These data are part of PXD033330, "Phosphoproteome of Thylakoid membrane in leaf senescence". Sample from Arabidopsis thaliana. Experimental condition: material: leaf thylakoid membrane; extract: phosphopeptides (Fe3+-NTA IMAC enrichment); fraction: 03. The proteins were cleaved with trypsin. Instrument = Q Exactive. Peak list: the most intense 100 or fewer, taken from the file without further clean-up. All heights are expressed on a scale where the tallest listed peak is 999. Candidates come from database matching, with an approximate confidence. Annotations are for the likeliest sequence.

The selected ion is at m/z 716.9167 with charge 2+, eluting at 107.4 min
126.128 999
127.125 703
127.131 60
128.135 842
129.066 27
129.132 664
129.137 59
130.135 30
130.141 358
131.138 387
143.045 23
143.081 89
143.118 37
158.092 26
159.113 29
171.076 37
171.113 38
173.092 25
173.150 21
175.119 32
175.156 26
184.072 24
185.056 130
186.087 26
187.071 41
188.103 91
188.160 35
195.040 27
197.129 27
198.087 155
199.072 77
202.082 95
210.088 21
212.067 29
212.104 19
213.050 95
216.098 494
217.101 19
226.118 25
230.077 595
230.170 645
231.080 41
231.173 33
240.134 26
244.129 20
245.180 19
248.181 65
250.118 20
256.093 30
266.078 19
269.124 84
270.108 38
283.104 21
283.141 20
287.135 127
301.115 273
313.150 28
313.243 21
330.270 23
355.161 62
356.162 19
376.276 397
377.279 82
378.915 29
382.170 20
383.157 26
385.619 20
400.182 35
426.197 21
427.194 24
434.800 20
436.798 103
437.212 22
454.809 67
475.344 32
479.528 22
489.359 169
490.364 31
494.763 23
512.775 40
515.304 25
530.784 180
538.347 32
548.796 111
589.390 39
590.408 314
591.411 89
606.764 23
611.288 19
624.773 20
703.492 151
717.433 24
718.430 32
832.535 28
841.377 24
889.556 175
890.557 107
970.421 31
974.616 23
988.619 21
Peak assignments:
376.276 → y1
489.359 → y2
590.408 → y3
703.492 → y4
832.535 → y5
889.556 → y6
988.619 → y7
216.098 → b2
287.135 → b3
198.087 → b2-H2O
199.072 → b2-NH3
269.124 → b3-H2O
270.108 → b3-NH3
427.194 → b5-H2O
188.103 → a2
226.118 → internal-TAA-H2O
244.129 → internal-TAA
230.170 → intact tag
126.128 → tag reporter
127.125 → tag reporter
127.131 → tag reporter
128.135 → tag reporter
129.132 → tag reporter
129.137 → tag reporter
130.135 → tag reporter
130.141 → tag reporter
131.138 → tag reporter
217.101 → b2+i
231.173 → intact tag+i
377.279 → y1+i
490.364 → y2+i
591.411 → y3+i
890.557 → y6+i
Suggested sequence: NTAASVGEITLK[TMT6plex] (99%)
Formula: C59[13C]4H110N15[15N]O21; Error: +3.7 ppm; Intensity explained: 69%; Bonds covered: 9 of 11; Precursor neutral mass: 1431.819 Da; Stretches of unproven order: N1-T2, A4-S5